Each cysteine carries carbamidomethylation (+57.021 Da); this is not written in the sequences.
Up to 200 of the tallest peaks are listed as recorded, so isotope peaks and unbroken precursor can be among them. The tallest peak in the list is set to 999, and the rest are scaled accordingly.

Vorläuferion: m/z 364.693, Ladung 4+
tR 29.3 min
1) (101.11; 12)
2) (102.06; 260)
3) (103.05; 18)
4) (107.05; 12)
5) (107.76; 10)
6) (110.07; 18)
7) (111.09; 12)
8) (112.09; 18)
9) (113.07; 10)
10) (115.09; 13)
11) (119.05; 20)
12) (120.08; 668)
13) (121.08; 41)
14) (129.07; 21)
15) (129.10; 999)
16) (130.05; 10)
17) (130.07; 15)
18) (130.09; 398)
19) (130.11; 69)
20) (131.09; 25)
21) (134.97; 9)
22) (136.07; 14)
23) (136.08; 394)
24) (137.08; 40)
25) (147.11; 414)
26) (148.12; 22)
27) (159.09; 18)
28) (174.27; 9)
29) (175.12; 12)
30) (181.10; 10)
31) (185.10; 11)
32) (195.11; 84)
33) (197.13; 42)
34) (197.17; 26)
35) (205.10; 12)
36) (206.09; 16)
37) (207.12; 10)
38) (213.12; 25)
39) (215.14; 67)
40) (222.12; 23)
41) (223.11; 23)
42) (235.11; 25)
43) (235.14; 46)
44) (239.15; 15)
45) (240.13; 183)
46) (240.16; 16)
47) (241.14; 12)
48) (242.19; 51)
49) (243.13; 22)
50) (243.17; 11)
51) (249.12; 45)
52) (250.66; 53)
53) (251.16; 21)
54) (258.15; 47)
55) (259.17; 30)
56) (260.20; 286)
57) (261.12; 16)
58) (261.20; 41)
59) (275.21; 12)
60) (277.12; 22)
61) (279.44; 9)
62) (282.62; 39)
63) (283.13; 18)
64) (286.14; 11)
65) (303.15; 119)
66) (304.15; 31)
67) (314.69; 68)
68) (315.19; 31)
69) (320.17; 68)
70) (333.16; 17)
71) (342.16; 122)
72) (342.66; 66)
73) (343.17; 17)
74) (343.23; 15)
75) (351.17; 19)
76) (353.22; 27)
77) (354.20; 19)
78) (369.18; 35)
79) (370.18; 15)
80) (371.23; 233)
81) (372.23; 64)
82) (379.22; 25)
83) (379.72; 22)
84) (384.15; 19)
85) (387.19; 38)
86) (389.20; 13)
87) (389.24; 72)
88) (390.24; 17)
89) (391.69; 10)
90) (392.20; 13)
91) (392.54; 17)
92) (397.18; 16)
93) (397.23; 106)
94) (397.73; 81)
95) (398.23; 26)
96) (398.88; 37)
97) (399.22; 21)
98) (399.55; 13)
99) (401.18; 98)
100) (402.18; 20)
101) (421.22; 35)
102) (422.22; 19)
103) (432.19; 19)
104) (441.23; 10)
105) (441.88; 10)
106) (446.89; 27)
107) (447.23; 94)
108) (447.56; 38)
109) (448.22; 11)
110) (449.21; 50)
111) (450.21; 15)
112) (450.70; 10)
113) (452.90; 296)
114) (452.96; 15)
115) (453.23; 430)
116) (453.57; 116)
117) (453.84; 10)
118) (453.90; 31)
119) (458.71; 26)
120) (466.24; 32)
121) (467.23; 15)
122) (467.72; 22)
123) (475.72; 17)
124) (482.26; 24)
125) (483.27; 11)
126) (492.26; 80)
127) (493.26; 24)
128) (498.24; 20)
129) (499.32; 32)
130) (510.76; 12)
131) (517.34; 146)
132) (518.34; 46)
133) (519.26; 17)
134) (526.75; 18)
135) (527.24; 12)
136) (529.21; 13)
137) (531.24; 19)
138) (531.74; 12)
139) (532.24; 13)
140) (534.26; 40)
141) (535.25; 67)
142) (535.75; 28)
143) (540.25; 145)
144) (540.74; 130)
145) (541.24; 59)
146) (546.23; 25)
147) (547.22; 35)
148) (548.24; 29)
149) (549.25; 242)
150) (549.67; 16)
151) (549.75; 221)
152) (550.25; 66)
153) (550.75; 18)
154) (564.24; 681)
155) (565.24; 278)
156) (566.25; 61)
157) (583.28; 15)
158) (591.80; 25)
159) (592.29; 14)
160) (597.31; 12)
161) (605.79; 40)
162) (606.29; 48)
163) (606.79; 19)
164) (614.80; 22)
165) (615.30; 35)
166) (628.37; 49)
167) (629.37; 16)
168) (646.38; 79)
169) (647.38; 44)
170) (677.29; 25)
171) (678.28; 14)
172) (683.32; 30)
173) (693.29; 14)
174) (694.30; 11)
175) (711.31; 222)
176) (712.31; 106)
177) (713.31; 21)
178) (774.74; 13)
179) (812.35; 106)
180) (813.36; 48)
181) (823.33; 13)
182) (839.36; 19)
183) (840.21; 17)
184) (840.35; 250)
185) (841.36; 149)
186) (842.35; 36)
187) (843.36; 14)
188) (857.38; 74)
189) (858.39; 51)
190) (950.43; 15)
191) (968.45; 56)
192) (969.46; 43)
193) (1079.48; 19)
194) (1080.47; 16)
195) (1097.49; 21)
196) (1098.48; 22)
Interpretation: VYREDFEKEIK (confident)
Formula: C66H102N16O21
Theoretical neutral mass: 1454.7405 Da
Bonds covered: 9 of 10
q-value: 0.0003
Fragment annotation:
147.11	y1
260.20	y2
389.24	y3
517.34	y4
259.17	y4(2+)
646.38	y5
397.23	y6(2+)
519.26	y8(2+)
597.31	y9(2+)
452.90	y10(3+)
534.26	b8(2+)
129.10	y1-18
130.09	y1-17
242.19	y2-18
243.17	y2-17
371.23	y3-18
499.32	y4-18
250.66	y4-17(2+)
628.37	y5-18
314.69	y5-18(2+)
397.18	b6-17(2+)
235.14	a2
369.18	int EKE-18
387.19	int EKE
401.18	int RED
449.21	int YRE
564.24	int YRED
101.11	immonium K
102.06	immonium E
112.09	immonium R-17
120.08	immonium F
136.08	immonium Y
121.08	immonium F 13C
131.09	y1-17 13C
137.08	immonium Y 13C
148.12	y1 13C
251.16	y4-17(2+) 13C
261.20	y2 13C
315.19	y5-18(2+) 13C
370.18	int EKE-18 13C
372.23	y3-18 13C
390.24	y3 13C
397.73	y6(2+) 13C
398.23	y6(2+) 13C2
402.18	int RED 13C
453.23	y10(3+) 13C
453.57	y10(3+) 13C2
453.90	y10(3+) 13C3
518.34	y4 13C
565.24	int YRED 13C
566.25	int YRED 13C2
629.37	y5-18 13C
647.38	y5 13C

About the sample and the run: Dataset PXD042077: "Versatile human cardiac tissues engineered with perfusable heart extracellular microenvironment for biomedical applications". The sample under study is from Sus scrofa domesticus. Conditions of this sample: material: decellularized heart extracellular matrix hydrogel. Digestion was done with trypsin. Recorded with HCD fragmentation (instrument: Q Exactive HF).